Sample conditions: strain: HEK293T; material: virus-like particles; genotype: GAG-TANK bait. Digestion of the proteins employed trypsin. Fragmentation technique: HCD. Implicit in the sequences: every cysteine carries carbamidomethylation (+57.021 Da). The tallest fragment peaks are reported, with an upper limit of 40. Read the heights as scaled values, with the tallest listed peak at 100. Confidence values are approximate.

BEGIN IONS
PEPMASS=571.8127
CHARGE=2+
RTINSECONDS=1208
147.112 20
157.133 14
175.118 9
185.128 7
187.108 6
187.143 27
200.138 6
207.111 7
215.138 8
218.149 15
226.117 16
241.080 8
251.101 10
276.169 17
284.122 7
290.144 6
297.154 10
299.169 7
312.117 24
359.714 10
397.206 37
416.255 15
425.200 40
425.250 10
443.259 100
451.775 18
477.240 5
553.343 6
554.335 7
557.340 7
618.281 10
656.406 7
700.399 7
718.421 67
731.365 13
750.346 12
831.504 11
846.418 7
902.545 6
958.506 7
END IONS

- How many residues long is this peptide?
  Residue count: 10.

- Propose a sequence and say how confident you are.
  [Gln->pyro-Glu]-QEALFKPQAK [0.99]

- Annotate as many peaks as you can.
  147.112 -> y1 | 218.149 -> y2 | 443.259 -> y4 | 718.421 -> y6 | 359.714 -> y6²⁺ | 831.504 -> y7 | 416.255 -> y7²⁺ | 902.545 -> y8 | 451.775 -> y8²⁺ | 241.080 -> b2 | 312.117 -> b3 | 425.200 -> b4 | 200.138 -> y2-H2O | 425.250 -> y4-H2O | 284.122 -> a3 | 397.206 -> a4 | 157.133 -> int AL-CO | 185.128 -> int AL | 226.117 -> int PQ | 276.169 -> int FK | 297.154 -> int PQA

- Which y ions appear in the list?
  y1, y2, y4, y6, y7 and y8.

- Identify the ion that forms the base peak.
  The peak at m/z 443.259 comes from y4, that is, the last 4 residues (PQAK), charge 1+.

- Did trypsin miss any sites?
  Zero.